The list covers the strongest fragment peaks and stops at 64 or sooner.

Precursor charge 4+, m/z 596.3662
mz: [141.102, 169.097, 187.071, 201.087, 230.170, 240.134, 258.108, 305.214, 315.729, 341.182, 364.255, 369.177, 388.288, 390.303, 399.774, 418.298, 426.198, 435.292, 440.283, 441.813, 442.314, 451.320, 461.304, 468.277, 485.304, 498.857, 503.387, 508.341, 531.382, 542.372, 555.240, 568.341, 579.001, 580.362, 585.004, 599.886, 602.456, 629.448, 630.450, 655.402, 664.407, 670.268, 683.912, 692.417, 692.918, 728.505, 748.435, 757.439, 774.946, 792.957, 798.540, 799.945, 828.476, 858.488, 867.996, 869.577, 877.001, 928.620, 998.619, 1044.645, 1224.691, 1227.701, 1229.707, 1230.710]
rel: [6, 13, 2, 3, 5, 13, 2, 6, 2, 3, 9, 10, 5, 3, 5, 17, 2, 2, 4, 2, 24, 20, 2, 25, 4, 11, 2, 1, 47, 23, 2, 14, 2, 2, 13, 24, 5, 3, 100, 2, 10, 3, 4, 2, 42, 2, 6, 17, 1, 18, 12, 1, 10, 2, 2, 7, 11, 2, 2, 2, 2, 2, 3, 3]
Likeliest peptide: (tmtpro)-LLVPAAEGEDSLK(tmtpro)K(tmtpro)
Posterior probability: 0.99
Mods: a TMTpro tag on the N-terminus, a TMTpro tag on K13 and a TMTpro tag on K14
Precursor error: +0.2 ppm
Explained intensity: 81%
Cleavages seen: 13 of 13
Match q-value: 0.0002
Protein: KH domain-containing RNA-binding protein QKI (QKI, Q96PU8)
Location: 178-191
Fragment matches: 451.320 y1 +K(tmtpro); 442.314 y2²⁺ +K(tmtpro); 498.857 y3²⁺ +L; 542.372 y4²⁺ +S; 599.886 y5²⁺ +D; 664.407 y6²⁺ +E; 692.918 y7²⁺ +G; 757.439 y8²⁺ +E; 792.957 y9²⁺ +A; 828.476 y10²⁺ +A; 877.001 y11²⁺ +P; 585.004 y11³⁺; 418.298 b1 +(tmtpro)-L; 531.382 b2 +L; 630.450 b3 +V; 798.540 b5 +PA; 869.577 b6 +A; 998.619 b7 +E; 655.402 y6-H2O²⁺; 683.912 y7-H2O²⁺; 748.435 y8-H2O²⁺; 867.996 y11-H2O²⁺; 390.303 a1; 503.387 a2; 602.456 a3; 141.102 int. PA-CO; 169.097 int. PA; 187.071 int. EG; 201.087 int. AE; 240.134 int. PAA; 258.108 int. AEG; 369.177 int. PAAE; 426.198 int. PAAEG; 555.240 int. PAAEGE; 305.214 tag ion

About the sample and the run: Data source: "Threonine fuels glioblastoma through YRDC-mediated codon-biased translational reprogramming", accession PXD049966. Sample organism: Homo sapiens. Experimental condition: strain: GSC456; material: glioblastoma stem cells; health: glioblastoma; fraction: 04. The protease here was trypsin. The mass spectrometer used was Orbitrap Fusion Lumos, with HCD as the fragmentation method.